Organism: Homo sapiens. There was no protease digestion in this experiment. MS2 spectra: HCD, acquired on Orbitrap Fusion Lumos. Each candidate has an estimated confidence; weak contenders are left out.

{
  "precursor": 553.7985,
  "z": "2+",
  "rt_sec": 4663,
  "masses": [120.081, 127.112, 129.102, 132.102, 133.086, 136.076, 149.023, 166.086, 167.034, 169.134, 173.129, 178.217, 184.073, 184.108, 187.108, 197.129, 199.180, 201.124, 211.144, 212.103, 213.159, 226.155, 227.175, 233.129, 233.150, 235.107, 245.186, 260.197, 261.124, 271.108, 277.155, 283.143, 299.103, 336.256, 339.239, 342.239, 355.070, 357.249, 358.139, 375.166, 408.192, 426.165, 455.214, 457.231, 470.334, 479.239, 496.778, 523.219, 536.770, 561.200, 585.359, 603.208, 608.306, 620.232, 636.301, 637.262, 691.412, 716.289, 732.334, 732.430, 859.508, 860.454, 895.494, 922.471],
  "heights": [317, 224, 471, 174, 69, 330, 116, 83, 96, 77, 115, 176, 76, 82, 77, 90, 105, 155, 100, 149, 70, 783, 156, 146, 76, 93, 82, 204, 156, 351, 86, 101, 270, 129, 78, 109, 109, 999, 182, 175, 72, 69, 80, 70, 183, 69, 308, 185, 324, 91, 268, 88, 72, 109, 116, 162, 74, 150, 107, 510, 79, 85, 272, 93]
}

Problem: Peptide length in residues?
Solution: Number of residues: 9.

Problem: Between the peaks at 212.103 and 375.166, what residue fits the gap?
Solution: Measured gap 163.063 versus residue mass 163.063: a match to tyrosine (Y).

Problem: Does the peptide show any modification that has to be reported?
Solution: None.

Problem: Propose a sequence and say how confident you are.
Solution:
- NPYFDIPKI	99%

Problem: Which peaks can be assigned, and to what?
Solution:
- y3, 357.25
- PK internal, 226.16
- y6, 732.43
- imm Y, 136.08
- imm F, 120.08
- y8²⁺, 496.78
- y7, 895.49
- y5, 585.36
- y2, 260.20
- PYFD internal, 523.22
- y4, 470.33
- b3-NH3, 358.14
- b3, 375.17
- y1, 132.10
- b5, 637.26
- PY internal, 261.12
- b2, 212.10
- PY-CO internal, 233.13
- PYFDI internal, 636.30
- b5-NH3, 620.23
- b6-H2O, 732.33
- IP internal, 211.14
- a2, 184.11
- y3-H2O, 339.24
- PYF internal, 408.19
- YFD internal, 426.17

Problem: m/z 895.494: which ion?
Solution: The annotation at m/z 895.494 is y7, which stands for the last 7 residues (YFDIPKI), charge 1+.

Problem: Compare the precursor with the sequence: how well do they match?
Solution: The theoretical m/z is 553.7977, which gives an error of +1.5 ppm.